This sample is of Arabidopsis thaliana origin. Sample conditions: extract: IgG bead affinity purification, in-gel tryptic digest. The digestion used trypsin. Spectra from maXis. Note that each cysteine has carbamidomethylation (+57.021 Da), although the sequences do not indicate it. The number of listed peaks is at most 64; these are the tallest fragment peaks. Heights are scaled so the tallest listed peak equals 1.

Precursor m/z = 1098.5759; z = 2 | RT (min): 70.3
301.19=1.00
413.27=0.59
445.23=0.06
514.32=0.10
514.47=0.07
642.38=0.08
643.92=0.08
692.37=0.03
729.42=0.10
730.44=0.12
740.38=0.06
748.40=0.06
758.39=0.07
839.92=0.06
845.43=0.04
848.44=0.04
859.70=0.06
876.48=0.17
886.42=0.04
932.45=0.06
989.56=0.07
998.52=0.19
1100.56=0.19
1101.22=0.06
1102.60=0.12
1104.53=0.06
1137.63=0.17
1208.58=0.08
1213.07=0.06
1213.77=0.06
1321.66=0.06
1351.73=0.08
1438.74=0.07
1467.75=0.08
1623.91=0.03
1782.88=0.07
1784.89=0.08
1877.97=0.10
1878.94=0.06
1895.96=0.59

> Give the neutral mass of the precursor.
2195.137 Da, which is the difference m/z − 1.00728 multiplied by 2.

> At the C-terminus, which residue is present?
Lysine, K.

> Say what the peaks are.
301.19 y3 | 642.38 y6 | 729.42 y7 | 876.48 y8 | 989.56 y9 | 1351.73 y12 | 1438.74 y13 | 998.52 y18++ | 413.27 b4 | 514.32 b5 | 758.39 b7 | 845.43 b8 | 932.45 b9 | 1467.75 b13 | 1782.88 b16 | 1895.96 b17 | 740.38 b7-H2O | 1877.97 b17-H2O | 1878.94 b17-NH3

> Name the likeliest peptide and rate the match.
TVVLTDESSQFLFSDILPGK (high)

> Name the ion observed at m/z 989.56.
The signal at m/z 989.56 is annotated y9: the last 9 residues (LFSDILPGK), charge 1+.

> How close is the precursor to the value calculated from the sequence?
Referenced to the computed m/z of 1098.5754, the error is +0.5 ppm.

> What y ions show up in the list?
y3, y6, y7, y8, y9, y12, y13 and y18.